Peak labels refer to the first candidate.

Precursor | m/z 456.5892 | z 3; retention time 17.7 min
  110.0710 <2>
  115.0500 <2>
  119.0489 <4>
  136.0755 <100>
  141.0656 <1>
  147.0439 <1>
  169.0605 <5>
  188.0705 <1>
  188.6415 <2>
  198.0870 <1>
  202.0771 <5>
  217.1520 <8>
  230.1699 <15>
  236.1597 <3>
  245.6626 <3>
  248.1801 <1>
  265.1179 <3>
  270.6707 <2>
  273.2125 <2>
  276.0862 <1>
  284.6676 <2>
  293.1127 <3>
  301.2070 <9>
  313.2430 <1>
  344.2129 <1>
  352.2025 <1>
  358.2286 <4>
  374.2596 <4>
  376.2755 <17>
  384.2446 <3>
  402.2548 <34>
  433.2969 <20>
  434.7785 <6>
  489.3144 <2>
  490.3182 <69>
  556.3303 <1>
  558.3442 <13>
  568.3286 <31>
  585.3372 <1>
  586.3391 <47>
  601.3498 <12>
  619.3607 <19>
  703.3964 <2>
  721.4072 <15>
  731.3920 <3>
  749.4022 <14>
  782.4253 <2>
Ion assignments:
Imm-Y 136.0755
y3 490.3182
b4 586.3391
b2 402.2548
b4-H2O 568.3286
y2 433.2969
y4 619.3607
y1 376.2755
a5 721.4072
cleaved tag 230.1699
b5 749.4022
a4 558.3442
y4-H2O 601.3498
b1 301.2070
y2 2+ 217.1520
a2 374.2596
int YE-CO 265.1179
int YE 293.1127
b5-H2O 731.3920
y3 2+ 245.6626
b2-H2O 384.2446
a1 273.2125
y5 782.4253
y1 2+ 188.6415
int GG 115.0500
Sequences that fit:
1. (+229.16)-ATPSYEGGK(+229.16), 0.99
PTMs: a TMT 6/10/11-plex tag on the N-terminus and a TMT 6/10/11-plex tag on K9; Bond coverage: 7 of 8; Stretches of unproven order: P3-S4

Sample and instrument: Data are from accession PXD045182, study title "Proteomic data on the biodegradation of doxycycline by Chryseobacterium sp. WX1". The material is from Chryseobacterium sp. P567. The protein sample was treated with trypsin for digestion. Precursors were fragmented using HCD; instrument: Orbitrap Exploris 480.